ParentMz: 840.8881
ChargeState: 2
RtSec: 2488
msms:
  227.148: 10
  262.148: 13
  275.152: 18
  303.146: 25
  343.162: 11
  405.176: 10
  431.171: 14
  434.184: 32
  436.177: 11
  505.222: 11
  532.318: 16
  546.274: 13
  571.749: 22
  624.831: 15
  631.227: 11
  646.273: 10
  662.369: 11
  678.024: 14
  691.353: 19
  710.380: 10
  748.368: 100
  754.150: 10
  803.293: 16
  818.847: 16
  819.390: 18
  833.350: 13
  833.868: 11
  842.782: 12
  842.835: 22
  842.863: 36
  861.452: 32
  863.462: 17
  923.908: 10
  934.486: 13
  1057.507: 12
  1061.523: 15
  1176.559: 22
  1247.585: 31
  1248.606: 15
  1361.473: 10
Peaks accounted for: 262.148 y2 | 275.152 a2 | 303.146 b2 | 434.184 b3 | 505.222 b4 | 691.353 y6 | 748.368 y7 | 803.293 b7-17 | 861.452 y8 | 1061.523 y10 | 1176.559 y11 | 1247.585 y12
ID: K(carb)MMADEALGC(cam)GLVSR (85%) / another sequence or form (15%)
Elemental formula: C67H117N21O23S3 | Monoisotopic mass: 1679.7793 Da | Mass error: -10.5 ppm | Bonds covered: 8 of 14 | Observed mass: 1679.762 Da | Order not shown by the fragments: K1-M2, E6-A7, C10-V13, S14-R15

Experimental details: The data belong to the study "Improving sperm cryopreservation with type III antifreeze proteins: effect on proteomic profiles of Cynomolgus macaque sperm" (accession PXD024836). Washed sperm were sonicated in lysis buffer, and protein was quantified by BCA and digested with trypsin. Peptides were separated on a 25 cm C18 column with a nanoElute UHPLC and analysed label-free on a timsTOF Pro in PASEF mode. Sample conditions: organism: Macaca fascicularis; material: sperm. Protein cleavage by trypsin. Data acquired on timsTOF Pro.